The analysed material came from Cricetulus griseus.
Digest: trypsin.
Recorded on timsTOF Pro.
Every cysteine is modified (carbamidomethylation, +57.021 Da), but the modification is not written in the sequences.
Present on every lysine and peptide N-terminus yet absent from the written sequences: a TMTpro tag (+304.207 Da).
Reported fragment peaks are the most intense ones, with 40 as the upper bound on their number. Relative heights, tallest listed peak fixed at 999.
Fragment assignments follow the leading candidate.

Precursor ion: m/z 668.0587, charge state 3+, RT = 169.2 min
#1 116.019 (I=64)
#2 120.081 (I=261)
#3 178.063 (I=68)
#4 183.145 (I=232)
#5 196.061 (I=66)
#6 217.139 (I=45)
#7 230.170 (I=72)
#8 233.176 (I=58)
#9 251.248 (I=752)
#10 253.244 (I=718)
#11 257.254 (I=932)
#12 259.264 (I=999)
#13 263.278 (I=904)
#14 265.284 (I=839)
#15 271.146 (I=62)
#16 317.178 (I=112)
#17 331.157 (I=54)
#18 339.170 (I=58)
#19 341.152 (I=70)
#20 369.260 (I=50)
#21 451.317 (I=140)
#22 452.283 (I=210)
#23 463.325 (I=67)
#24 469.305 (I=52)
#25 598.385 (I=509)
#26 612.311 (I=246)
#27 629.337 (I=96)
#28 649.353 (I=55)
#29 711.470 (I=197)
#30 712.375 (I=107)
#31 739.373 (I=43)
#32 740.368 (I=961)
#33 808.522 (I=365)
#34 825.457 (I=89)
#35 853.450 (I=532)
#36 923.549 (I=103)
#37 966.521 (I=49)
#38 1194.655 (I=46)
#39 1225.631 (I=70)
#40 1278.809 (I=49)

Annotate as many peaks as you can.
740.368 is b3 | 853.450 is b4 | 598.385 is y2 | 808.522 is y4 | 120.081 is immonium F | 612.311 is b2 | 452.283 is b1 | 711.470 is y3 | 451.317 is y1 | 712.375 is a3 | 923.549 is y5 | 825.457 is a4 | 1194.655 is b7

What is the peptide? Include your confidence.
FCQLILDPIFK
P(correct): 0.99

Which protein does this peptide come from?
Elongation factor 2 (EEF2, P09445), residues 289 to 299 (not unique: other genes encoding it, 3).

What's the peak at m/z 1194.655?
The peak at m/z 1194.655 is the ion b7, which here means the first 7 residues (FCQLILD), charge 1+.